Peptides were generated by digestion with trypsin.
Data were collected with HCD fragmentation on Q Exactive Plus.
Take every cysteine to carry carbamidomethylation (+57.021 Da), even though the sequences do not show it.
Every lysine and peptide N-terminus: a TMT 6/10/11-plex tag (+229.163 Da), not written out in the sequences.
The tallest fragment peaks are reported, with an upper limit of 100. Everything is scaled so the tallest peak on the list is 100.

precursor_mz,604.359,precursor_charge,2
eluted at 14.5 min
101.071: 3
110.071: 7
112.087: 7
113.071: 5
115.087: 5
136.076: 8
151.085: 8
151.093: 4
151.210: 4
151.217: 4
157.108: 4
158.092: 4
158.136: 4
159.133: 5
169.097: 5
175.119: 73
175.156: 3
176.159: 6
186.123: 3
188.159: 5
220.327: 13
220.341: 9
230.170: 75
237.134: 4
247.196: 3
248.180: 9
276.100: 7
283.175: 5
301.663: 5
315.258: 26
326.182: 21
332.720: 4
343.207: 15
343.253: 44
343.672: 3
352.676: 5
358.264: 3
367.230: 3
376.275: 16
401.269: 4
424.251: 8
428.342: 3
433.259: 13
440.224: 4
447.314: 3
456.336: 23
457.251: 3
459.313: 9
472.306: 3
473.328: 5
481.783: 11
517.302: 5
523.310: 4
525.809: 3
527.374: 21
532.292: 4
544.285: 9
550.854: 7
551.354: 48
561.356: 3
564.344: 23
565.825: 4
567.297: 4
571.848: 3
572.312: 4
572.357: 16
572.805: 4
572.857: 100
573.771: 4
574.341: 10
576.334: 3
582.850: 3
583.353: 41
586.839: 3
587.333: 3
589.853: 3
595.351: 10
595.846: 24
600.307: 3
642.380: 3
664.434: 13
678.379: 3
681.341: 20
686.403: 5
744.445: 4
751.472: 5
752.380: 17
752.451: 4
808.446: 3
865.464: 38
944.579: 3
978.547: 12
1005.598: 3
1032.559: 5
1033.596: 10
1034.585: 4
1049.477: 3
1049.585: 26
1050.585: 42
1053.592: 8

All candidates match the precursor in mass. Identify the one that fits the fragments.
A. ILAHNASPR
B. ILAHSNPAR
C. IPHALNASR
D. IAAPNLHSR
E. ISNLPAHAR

Chosen: B (ILAHSNPAR). The b and y ion matches total 12 for A, 17 for B, 5 for C, 5 for D and 6 for E.

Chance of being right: 99%
Assignments:
175.119 y1
343.207 y3
457.251 y4
544.285 y5
681.341 y6
752.380 y7
865.464 y8
343.253 b1
456.336 b2
527.374 b3
664.434 b4
332.720 b4++
751.472 b5
433.259 b6++
481.783 b7++
1033.596 b8
517.302 b8++
157.108 y1-H2O
158.092 y1-NH3
326.182 y3-NH3
440.224 y4-NH3
367.230 b5-H2O++
424.251 b6-H2O++
315.258 a1
428.342 a2
1005.598 a8
595.351 prec-H2O++
595.846 prec-NH3++
110.071 H immonium
112.087 R-NH3 immonium
230.170 tag ion